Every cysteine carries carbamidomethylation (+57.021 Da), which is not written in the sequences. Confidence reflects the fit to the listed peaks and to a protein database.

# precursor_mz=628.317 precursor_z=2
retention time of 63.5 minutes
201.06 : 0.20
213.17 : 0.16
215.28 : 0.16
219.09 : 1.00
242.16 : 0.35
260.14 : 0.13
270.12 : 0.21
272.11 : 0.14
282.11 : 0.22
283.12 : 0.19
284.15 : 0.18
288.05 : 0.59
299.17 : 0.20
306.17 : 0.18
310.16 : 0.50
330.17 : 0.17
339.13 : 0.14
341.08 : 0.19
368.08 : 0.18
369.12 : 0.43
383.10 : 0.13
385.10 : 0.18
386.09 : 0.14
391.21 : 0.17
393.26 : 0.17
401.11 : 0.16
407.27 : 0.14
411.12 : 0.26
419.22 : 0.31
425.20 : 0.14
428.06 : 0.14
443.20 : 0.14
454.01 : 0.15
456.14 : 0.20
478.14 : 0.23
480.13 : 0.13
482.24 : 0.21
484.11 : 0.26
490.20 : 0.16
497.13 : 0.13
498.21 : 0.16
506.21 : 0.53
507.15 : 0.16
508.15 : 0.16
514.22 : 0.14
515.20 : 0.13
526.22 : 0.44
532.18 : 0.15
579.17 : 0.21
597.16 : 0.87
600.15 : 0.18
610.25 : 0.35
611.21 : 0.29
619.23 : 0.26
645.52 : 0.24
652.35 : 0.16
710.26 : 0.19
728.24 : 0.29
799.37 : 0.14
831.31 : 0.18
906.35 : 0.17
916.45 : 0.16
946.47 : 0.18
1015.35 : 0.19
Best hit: [Gln->pyro-Glu]-QVVPVLTDAMAE
Posterior probability: 98%
Modifications: cyclisation to pyroglutamate on the N-terminus | Theoretical neutral mass: 1254.6166 Da | Matched intensity: 22% | Residues whose order the peaks leave open: Q1-V3, L6-A9, A11-E12
Fragment assignments: 201.06: y2-H2O+, 219.09: y2+, 282.11: a3+, 310.16: b3+, 407.27: b4+, 506.21: b5+, 507.15: b5+ 13C, 831.31: y8-H2O+, 906.35: b9+, 946.47: y9+

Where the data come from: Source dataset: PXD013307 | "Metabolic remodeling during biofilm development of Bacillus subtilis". The biological source of the sample is Bacillus subtilis subsp. subtilis NCIB 3610 = ATCC 6051 = DSM 10. Sample details: strain: NCIB 3610; material: pellicle biofilm cells; time: 32 h. Proteins were digested with trypsin. The fragmentation method was HCD. MS2 resolution: low (0.5 m/z tolerance).